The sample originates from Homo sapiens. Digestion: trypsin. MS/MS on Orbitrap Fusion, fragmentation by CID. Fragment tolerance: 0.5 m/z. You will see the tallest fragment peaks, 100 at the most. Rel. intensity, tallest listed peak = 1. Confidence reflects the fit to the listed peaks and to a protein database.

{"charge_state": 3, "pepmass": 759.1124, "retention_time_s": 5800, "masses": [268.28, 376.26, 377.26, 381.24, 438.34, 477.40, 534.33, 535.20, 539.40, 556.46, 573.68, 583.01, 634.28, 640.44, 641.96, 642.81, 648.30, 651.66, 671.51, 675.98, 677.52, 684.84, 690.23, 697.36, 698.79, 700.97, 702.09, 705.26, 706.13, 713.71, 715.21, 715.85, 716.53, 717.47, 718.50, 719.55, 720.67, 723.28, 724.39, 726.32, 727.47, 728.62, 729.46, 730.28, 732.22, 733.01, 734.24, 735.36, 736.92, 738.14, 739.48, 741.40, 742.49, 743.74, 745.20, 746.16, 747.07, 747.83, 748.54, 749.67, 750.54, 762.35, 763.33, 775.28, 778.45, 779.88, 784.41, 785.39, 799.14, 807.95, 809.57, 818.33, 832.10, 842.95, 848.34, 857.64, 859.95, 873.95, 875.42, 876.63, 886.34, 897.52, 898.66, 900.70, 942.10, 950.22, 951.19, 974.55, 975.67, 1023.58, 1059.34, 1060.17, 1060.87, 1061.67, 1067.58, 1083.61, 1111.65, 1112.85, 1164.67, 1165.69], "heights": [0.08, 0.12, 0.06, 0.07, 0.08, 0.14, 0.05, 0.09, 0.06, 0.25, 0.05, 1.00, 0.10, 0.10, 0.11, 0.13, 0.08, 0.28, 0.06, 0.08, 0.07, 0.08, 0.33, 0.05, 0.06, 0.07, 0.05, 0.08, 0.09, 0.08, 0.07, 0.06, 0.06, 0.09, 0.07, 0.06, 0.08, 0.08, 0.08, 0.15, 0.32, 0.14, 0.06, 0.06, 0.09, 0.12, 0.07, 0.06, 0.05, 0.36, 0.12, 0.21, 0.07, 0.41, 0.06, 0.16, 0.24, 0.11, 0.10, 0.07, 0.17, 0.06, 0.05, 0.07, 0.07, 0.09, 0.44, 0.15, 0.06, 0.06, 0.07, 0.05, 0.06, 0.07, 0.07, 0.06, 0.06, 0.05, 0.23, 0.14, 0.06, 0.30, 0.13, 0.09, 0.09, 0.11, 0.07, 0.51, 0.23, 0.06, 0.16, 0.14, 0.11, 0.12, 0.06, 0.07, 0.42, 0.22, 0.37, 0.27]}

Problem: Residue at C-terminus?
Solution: Lysine, K.

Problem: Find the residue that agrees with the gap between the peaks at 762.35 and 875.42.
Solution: Between the peaks lies a gap of 113.07, matching leucine or isoleucine (L/I), for which the residue mass is 113.08.

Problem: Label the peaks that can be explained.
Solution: 583.01 y8^2+; 974.55 b7; 784.41 y5; 1111.65 b8; 1164.67 y8; 690.23 b10^2+; 727.47 y4; 897.52 y6; 651.66 y9^2+; 1165.69 y8 M+1; 556.46 b8^2+; 875.42 b6; 975.67 b7 M+1; 1112.85 b8 M+1; 785.39 y5 M+1; 477.40 y2; 728.62 y4 M+1; 898.66 y6 M+1; 376.26 y1; 950.22 y15^2+; 640.44 y3; 748.54 y11-18^2+; 535.20 b3; 648.30 b4; 700.97 y10^2+; 1067.58 y7; 762.35 b5; 534.33 y7^2+

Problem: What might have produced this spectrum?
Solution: [TMT6plex]-FGTINIVHPK[Acetyl]LGSYTK[TMT6plex] (confident, 99%)

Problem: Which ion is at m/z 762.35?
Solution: Peak m/z 762.35 -> b5: the first 5 residues (FGTIN), charge 1+.